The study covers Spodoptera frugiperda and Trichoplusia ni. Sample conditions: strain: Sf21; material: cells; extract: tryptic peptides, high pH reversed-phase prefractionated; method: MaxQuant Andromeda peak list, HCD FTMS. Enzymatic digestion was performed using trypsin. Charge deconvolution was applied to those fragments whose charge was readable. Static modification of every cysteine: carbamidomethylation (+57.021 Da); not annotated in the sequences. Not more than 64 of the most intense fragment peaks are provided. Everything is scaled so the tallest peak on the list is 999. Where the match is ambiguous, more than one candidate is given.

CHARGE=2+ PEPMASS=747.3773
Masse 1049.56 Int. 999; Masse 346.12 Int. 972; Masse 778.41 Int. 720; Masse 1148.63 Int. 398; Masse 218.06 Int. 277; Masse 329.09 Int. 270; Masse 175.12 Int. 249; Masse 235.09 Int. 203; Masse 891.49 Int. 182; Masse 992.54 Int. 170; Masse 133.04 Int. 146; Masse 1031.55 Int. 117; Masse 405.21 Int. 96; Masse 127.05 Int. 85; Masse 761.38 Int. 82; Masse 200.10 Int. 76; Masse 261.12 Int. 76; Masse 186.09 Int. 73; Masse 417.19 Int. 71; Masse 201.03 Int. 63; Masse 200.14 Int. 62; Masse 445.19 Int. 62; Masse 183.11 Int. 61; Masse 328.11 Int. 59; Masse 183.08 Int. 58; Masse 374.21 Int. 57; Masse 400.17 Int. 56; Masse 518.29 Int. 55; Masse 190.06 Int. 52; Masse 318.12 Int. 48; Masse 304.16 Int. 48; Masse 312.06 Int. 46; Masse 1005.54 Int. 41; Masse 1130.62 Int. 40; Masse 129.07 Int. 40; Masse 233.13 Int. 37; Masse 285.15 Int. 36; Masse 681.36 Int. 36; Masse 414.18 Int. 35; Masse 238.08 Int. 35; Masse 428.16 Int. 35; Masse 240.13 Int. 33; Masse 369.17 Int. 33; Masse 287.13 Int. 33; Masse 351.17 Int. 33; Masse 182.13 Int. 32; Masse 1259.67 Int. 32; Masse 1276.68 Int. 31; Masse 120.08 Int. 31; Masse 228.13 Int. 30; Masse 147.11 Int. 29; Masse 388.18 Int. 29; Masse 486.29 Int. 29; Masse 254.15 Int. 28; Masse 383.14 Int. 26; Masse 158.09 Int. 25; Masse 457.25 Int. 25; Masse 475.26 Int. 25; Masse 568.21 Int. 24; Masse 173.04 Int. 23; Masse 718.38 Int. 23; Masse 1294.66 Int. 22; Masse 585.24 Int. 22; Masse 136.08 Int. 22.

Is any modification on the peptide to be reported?
No, none to report.

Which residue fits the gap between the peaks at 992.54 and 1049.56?
The gap amounts to 57.02; the matching residue is glycine (G) at residue mass 57.02.

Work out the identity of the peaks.
ion	m/z
y1 +R	175.12
y2 +E	304.16
y3 +T	405.21
y4 +L	518.29
y5 +Y	681.36
y6 +P	778.41
y7 +L	891.49
y8 +T	992.54
y9 +G	1049.56
y10 +V	1148.63
y11 +Q	1276.68
b2 +CG	218.06
b3 +Q	346.12
b4 +V	445.19
y1-NH3	158.09
y2-NH3	287.13
y3-NH3	388.18
y6-NH3	761.38
y9-H2O	1031.55
y10-H2O	1130.62
y11-NH3	1259.67
b3-H2O	328.11
b3-NH3	329.09
b4-NH3	428.16
b6-H2O	585.24
a1	133.04
a2	190.06
a3	318.12
a4	417.19
internal GQ	186.09
internal QV-CO	200.14
internal QV	228.13
internal PY-CO	233.13
internal PY	261.12
internal GQV	285.15
internal LPY	374.21
immonium Y	136.08

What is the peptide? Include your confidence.
CGQVGTLPYLTER
Conf.: confident
Could also be: none in contention